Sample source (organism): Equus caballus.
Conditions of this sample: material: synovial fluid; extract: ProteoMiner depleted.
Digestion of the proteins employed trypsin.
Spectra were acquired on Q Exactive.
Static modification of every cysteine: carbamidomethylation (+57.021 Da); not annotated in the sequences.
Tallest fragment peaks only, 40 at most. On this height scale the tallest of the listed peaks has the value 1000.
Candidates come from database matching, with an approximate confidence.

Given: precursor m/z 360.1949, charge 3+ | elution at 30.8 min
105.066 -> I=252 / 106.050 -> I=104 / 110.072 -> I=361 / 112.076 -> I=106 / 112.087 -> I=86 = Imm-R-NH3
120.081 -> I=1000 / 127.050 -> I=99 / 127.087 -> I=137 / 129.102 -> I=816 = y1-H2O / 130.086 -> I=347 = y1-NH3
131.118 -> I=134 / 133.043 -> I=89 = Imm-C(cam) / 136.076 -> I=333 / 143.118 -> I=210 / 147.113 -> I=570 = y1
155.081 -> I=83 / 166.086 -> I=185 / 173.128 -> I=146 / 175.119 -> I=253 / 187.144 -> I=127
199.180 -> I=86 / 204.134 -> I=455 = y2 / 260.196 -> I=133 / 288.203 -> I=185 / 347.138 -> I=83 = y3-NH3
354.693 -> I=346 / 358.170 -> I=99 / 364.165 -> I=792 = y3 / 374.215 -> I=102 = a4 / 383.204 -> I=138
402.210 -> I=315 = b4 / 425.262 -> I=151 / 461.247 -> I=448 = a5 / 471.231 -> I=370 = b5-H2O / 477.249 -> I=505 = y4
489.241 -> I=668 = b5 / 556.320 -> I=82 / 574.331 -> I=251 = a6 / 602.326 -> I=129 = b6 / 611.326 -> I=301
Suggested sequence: RSTGSIICGK (secure, 99%)
Mods: only the fixed ones; Matched intensity: 54%; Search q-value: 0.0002; Protein: Complement factor H (CFH, F7E3H8); Residues: 554-563; Taxon: Equus caballus; Measured neutral mass: 1077.563 Da; Order not fixed by the main ion series: R1-G4